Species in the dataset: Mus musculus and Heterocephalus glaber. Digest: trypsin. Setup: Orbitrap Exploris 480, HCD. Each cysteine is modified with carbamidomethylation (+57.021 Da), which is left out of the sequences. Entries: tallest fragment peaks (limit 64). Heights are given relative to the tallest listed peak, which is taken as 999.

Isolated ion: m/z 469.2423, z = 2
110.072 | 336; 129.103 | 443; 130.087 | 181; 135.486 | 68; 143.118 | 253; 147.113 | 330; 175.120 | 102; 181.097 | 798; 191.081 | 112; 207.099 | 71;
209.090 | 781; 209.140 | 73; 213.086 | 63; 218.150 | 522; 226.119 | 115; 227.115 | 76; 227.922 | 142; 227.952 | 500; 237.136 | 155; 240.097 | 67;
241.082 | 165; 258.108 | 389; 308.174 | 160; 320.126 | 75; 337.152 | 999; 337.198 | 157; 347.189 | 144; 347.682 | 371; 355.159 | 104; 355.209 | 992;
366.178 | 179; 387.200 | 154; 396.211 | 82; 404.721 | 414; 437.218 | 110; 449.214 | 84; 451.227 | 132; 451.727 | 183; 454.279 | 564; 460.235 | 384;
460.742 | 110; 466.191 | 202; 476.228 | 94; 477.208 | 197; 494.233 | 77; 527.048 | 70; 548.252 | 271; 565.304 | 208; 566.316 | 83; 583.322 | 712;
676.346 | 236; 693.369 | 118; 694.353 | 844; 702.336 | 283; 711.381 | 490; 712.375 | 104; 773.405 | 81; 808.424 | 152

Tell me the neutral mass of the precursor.
Multiplying (m/z − 1.00728) by 2 gives a neutral mass of 936.470 Da.

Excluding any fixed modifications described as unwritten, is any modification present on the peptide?
No, none to report.

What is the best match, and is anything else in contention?
- EPQEVHAK (confidence 0.99)

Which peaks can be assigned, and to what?
110.072 = Imm-H, 129.103 = y1-H2O+, 130.087 = y1-NH3+, 147.113 = y1+, 209.090 = b2-H2O+, 209.140 = internal VH-CO, 218.150 = y2+, 226.119 = internal PQ, 237.136 = internal VH, 240.097 = internal QE-H2O, 258.108 = internal QE, 308.174 = internal VHA, 337.152 = b3-H2O+, 337.198 = y3-H2O+, 347.189 = y6-H2O++, 347.682 = y6-NH3++, 355.159 = b3+, 355.209 = y3+, 366.178 = internal EVH, 396.211 = y7-NH3++, 404.721 = y7++, 437.218 = internal EVHA, 454.279 = y4+, 460.235 = prec-H2O++, 466.191 = b4-H2O+, 494.233 = internal QEVH, 565.304 = y5-H2O+, 583.322 = y5+, 693.369 = y6-H2O+, 694.353 = y6-NH3+, 711.381 = y6+, 808.424 = y7+

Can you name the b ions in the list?
b3.